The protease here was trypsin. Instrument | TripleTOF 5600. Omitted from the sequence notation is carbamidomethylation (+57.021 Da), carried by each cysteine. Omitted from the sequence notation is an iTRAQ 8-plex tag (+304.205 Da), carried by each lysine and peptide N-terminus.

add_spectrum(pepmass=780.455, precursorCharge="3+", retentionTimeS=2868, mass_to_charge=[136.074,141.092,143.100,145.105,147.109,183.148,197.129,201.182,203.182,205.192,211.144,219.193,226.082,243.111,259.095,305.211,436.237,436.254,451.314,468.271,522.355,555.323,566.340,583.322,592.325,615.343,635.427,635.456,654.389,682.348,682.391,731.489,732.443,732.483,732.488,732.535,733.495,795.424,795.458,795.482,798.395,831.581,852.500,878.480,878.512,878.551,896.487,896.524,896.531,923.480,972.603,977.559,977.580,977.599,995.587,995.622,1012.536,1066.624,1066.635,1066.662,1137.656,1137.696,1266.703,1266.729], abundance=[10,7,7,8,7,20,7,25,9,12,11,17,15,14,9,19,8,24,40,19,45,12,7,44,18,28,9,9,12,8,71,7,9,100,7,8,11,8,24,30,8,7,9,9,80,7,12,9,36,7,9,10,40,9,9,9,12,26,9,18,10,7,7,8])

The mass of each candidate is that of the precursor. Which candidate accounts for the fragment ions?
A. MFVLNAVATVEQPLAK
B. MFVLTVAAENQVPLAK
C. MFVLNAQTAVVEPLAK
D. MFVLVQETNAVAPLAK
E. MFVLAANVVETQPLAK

Option B.

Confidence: confident, 99%
Ion assignments: {"y1": 451.314, "y2": 522.355, "y3": 635.427, "y4": 732.488, "b1": 436.254, "b2": 583.322, "b3": 682.391, "b4": 795.482, "b5": 896.524, "b6": 995.587, "b7": 1066.624, "b8": 1137.656, "b9": 1266.703, "b5-H2O": 878.512, "b6-H2O": 977.580, "a2": 555.323, "a3": 654.389, "internal PL-CO": 183.148, "internal VP": 197.129, "internal PL": 211.144, "tag ion": 305.211}